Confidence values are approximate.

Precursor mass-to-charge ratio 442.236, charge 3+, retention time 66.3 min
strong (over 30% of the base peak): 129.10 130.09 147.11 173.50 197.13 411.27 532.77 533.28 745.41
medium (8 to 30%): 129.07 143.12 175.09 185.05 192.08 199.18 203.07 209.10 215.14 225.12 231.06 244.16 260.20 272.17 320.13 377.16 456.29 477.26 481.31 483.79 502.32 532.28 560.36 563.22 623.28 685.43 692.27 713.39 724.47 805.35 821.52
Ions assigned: 147.11 is y1, 244.16 is y2, 724.47 is y7, 821.52 is y8, 411.27 is y8++, 231.06 is b2, 129.10 is y1-H2O, 130.09 is y1-NH3, 203.07 is a2
Proposed sequence: DDAMAPGPVKVPK [high]
Molecular formula: C58H97N15O18S
Cleavages seen: 5 of 12
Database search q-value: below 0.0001
Protein: Protein diaphanous homolog 1 (Diaph1, O08808)
Location: 1223-1235

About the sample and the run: The analysed material came from Mus musculus. The proteins had been digested by trypsin. Instrument: Orbitrap Fusion Lumos; fragmentation: HCD.